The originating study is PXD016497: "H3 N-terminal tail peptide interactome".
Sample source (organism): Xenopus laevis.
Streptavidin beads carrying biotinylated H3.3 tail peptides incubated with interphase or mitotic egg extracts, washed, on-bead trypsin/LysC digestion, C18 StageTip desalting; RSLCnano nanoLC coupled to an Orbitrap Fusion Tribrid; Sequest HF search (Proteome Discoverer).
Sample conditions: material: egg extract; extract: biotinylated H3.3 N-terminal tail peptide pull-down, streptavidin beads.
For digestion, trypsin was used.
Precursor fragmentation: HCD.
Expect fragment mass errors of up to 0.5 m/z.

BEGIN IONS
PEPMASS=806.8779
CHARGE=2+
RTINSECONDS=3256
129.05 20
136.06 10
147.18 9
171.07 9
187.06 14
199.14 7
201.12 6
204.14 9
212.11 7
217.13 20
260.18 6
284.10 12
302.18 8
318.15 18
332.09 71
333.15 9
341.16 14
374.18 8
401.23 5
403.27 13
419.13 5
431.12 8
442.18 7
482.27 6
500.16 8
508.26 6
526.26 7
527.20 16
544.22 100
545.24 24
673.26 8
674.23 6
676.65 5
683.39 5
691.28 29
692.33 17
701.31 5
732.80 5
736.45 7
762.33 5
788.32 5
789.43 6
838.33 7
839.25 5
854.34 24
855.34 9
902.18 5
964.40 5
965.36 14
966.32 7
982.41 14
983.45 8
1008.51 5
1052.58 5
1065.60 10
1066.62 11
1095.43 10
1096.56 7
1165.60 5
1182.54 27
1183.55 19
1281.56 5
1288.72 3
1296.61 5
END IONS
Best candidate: TDDVSLQYFPENGK 99%
Calculated mass: 1611.7417 Da | Error: -0.3 ppm | Explained intensity: 71% | Bonds covered: 11 of 13 | Residues whose order the peaks leave open: T1-D2, P10-E11
Peak annotations: y1-H2O 129.05, imm. Y 136.06, y1 147.18, y2-NH3 187.06, b2-H2O 199.14, y2 204.14, b2 217.13, y3 318.15, b3 332.09, b4 431.12, b5-H2O 500.16, y5-H2O 526.26, y5-NH3 527.20, y5 544.22, y5 isotope 545.24, y6-H2O 673.26, y6 691.28, y6 isotope 692.33, y7 854.34, y7 isotope 855.34, y8-H2O 964.40, y8-NH3 965.36, y8-NH3 isotope 966.32, y8 982.41, y8 isotope 983.45, y9 1095.43, y9 isotope 1096.56, y10-NH3 1165.60, y10 1182.54, y10 isotope 1183.55, y11 1281.56